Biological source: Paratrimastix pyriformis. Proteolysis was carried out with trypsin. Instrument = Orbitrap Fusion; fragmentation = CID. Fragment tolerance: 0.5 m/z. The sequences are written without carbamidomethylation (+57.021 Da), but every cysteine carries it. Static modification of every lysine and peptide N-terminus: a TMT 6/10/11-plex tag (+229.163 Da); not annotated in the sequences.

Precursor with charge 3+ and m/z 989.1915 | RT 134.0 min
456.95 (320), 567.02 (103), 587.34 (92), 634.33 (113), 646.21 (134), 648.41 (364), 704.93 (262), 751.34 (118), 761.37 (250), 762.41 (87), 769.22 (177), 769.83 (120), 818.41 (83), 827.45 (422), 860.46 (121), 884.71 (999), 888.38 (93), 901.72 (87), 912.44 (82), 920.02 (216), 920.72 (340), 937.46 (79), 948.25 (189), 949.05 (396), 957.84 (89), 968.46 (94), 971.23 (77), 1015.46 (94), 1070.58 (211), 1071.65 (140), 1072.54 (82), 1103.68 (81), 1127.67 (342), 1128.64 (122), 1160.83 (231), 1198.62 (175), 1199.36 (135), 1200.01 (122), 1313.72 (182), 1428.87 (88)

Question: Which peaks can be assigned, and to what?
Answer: b4²⁺ 456.95 | b6²⁺ 567.02 | b1 587.34 | y6 646.21 | b7²⁺ 648.41 | b8²⁺ 704.93 | y7 761.37 | y7 M+1 762.41 | y8 860.46 | b11²⁺ 884.71 | b12²⁺ 920.02 | y10 1070.58 | y10 M+1 1071.65 | y11 1127.67 | y11 M+1 1128.64 | b17²⁺ 1160.83 | y12 1198.62 | y13 1313.72

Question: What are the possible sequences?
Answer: KLPDYGYLEDDAGPLVDETLAGR
Posterior probability: 99%

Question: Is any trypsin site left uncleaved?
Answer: Yes; the enzyme missed 1, after K1.

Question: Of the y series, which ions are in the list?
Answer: y6, y7, y8, y10, y11, y12 and y13.

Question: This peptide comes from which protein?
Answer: F-box domain-containing protein (PAPYR_6408, A0ABQ8UFG3), residues 239 to 261.

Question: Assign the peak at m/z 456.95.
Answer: m/z 456.95 corresponds to b4²⁺, i.e. the first 4 residues (KLPD), charge 2+.